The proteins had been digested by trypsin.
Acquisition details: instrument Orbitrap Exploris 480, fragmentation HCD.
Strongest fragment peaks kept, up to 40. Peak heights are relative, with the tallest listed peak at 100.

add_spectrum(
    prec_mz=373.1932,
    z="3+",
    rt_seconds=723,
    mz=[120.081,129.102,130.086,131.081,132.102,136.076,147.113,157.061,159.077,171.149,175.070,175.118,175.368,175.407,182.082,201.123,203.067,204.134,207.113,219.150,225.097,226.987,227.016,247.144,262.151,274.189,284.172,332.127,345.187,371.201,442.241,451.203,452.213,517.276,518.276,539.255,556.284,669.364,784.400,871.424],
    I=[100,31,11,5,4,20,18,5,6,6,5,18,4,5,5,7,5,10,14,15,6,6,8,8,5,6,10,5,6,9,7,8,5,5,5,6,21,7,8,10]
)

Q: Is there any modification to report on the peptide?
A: No, nothing to report.

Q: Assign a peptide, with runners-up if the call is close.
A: VFSDINASHK
Confidence: almost certain
Next best: n/a

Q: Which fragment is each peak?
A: y1 = 147.113 | y2 = 284.172 | y3 = 371.201 | y4 = 442.241 | y5 = 556.284 | y6 = 669.364 | y7 = 784.400 | y8 = 871.424 | b2 = 247.144 | y1-H2O = 129.102 | y1-NH3 = 130.086 | y5-NH3 = 539.255 | a2 = 219.150 | int(AS-CO) = 131.081 | int(AS) = 159.077 | int(SD-CO) = 175.070 | int(SD) = 203.067 | int(SH) = 225.097 | imm F = 120.081

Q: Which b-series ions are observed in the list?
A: b2.

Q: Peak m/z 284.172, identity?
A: The signal at m/z 284.172 corresponds to y2, namely the last 2 residues (HK), charge 1+.

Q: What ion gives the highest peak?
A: Peak at m/z 120.081, assigned imm F: the immonium ion of phenylalanine.

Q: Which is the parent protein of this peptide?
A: Serpin B7 (SERPINB7, O75635), residues 83 to 92.